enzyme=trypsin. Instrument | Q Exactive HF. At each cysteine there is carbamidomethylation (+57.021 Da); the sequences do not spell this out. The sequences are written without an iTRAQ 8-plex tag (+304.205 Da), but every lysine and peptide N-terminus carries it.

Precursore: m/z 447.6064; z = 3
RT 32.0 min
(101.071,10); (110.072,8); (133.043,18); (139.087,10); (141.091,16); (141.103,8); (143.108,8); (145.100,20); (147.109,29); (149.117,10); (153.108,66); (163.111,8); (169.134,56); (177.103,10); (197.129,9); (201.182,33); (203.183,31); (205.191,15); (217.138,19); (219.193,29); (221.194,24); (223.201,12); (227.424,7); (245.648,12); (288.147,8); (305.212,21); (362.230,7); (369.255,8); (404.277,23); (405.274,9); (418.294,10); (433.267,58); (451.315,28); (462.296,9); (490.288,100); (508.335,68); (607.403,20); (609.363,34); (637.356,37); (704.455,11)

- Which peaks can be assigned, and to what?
  y1 = 451.315, y2 = 508.335, y3 = 607.403, y4 = 704.455, b1 = 433.267, b2 = 490.288, b3 = 637.356, a1 = 405.274, a2 = 462.296, a3 = 609.363, imm. Q = 101.071, whole tag = 305.212

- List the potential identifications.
  QGFPVGK
Match confidence: almost certain, 99%